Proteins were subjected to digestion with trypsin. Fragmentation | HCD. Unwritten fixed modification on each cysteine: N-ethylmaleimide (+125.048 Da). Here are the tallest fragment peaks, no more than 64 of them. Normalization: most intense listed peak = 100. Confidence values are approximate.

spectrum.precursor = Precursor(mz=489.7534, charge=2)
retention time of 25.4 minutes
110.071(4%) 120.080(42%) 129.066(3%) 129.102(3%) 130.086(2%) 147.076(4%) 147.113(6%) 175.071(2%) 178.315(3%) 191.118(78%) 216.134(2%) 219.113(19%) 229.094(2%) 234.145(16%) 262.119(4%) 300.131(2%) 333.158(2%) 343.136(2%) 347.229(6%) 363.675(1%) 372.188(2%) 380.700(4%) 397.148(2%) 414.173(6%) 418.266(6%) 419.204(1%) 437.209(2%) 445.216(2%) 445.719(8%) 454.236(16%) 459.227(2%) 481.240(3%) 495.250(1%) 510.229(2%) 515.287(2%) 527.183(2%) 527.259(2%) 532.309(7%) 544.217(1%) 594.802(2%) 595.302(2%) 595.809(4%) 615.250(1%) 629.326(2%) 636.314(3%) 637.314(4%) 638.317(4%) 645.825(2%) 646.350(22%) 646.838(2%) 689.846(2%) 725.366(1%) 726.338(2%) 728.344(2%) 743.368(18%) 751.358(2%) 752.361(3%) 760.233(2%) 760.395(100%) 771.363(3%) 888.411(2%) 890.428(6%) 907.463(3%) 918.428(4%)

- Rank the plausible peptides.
  AFNNNALSK - 0.99

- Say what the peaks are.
  y1 +K at 147.113 | y2 +S at 234.145 | y3 +L at 347.229 | y4 +A at 418.266 | y5 +N at 532.309 | y6 +N at 646.350 | y7 +N at 760.395 | y7²⁺ at 380.700 | y8 +F at 907.463 | y8²⁺ at 454.236 | b2 +AF at 219.113 | b3 +N at 333.158 | y1-H2O at 129.102 | y1-NH3 at 130.086 | y2-H2O at 216.134 | y5-NH3 at 515.287 | y6-NH3 at 629.326 | y7-NH3 at 743.368 | y7-NH3²⁺ at 372.188 | y8-NH3 at 890.428 | y8-NH3²⁺ at 445.719 | b5-NH3 at 544.217 | b6-NH3 at 615.250 | a2 at 191.118 | precursor-NH3²⁺ at 481.240 | internal-NN at 229.094 | internal-FN at 262.119 | internal-NNA at 300.131 | internal-NNN at 343.136 | internal-NNNA at 414.173 | imm F at 120.080

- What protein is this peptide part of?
  Actin cytoskeleton organization protein (FGENESH: predicted gene_7.191, A0A0K3CHD2, Rhodotorula toruloides), residues 650 to 658 (not unique: other genes encoding it, 1).

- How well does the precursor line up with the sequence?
  Theoretical m/z = 489.7538, thus error = -0.8 ppm.

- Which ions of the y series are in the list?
  y1, y2, y3, y4, y5, y6, y7 and y8.

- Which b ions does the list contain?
  b2 and b3.